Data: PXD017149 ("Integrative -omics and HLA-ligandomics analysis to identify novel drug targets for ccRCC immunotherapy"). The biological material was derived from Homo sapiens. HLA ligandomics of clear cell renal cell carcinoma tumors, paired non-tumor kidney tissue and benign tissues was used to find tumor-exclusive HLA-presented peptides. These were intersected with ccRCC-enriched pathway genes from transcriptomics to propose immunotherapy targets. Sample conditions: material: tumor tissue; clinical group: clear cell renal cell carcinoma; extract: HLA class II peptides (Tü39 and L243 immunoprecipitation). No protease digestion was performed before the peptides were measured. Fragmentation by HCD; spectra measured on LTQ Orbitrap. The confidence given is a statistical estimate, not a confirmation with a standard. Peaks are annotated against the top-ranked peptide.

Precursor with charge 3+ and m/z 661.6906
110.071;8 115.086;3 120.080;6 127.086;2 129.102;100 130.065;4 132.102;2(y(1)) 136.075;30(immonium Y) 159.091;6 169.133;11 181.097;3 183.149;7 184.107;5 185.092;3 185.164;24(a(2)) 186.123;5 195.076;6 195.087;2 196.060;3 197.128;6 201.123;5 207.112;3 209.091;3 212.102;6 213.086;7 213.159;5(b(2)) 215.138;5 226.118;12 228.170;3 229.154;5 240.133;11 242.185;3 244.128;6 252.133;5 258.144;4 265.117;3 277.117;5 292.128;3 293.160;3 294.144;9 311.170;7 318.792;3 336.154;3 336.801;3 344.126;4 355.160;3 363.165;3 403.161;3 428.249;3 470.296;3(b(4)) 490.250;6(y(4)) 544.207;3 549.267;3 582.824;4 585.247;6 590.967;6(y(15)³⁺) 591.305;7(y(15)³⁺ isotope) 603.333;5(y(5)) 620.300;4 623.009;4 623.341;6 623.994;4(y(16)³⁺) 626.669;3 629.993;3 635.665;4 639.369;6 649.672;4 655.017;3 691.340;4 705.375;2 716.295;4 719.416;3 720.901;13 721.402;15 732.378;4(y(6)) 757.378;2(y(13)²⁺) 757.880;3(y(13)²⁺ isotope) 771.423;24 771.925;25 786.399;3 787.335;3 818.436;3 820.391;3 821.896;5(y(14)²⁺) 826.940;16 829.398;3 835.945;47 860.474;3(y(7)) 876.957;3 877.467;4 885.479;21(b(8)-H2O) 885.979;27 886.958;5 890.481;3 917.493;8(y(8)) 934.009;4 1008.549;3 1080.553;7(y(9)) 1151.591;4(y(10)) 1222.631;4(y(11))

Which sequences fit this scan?
IVKEYQAAYGKELKDDL [probable, 90%]